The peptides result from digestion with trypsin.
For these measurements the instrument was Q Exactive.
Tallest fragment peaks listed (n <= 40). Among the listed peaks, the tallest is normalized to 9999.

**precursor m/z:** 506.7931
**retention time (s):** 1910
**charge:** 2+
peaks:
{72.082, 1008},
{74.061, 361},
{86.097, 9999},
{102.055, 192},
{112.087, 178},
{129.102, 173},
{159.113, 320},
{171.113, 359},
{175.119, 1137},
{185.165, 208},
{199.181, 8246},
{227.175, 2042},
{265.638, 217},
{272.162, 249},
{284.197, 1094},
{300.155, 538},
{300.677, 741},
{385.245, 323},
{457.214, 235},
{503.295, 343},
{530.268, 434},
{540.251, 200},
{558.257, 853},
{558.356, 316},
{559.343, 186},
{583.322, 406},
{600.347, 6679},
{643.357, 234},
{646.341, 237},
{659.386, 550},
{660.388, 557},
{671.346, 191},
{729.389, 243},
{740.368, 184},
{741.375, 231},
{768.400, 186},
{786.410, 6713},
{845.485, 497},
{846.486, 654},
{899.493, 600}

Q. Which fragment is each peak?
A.
ion	m/z
immonium T	74.061
immonium L/I	86.097
immonium E	102.055
immonium R-NH3	112.087
internal IG	171.113
y1	175.119
a2	199.181
b2	227.175
internal TGL	272.162
b3	284.197
internal IGE	300.155
y6++	300.677
y5	503.295
y6-NH3	583.322
y6	600.347
y7	729.389
y8-H2O	768.400
y8	786.410
y9	899.493

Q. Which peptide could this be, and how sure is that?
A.
1. IIGEPGTGLR: 0.99
Likely co-fragmented peptide: RGENTISVTGNVLR, 3+, precursor 505.95. Ions: b4 457.214, y6 659.386, b6 671.346, y8 845.485